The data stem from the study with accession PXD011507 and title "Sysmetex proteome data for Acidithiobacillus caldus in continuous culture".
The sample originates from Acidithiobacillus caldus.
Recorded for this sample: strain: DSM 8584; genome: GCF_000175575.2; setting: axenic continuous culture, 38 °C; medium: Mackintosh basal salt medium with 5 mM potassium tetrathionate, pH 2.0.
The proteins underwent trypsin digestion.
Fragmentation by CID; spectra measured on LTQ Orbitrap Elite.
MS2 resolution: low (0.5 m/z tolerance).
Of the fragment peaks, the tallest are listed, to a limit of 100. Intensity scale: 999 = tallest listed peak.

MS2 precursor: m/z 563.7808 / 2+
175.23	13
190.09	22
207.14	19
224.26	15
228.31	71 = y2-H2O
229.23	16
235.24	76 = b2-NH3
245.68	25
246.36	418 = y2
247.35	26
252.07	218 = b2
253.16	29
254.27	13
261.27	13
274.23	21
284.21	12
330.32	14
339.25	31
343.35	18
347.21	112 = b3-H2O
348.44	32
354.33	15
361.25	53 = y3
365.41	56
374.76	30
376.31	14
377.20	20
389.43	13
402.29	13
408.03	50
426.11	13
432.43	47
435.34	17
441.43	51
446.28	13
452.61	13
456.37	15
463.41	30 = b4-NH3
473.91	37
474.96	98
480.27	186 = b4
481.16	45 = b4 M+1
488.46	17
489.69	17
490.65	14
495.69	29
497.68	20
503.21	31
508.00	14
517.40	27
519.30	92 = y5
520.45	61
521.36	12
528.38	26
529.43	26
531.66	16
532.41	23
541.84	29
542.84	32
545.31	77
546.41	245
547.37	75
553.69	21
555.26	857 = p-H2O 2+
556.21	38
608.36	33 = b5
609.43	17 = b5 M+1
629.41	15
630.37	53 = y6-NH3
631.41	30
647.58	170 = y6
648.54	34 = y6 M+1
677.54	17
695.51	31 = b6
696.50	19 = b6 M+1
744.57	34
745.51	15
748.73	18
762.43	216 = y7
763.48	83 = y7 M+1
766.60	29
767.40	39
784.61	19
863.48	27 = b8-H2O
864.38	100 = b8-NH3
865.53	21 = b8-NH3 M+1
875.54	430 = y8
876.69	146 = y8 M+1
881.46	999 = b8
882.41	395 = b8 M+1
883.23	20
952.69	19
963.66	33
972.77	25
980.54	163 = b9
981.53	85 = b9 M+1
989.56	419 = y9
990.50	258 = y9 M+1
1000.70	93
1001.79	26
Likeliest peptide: HNLDQSADVK (0.99)
Theoretical neutral mass: 1125.5415 Da
Matched intensity: 73%
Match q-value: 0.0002
Measured neutral mass: 1125.547 Da
Order not shown by the fragments: none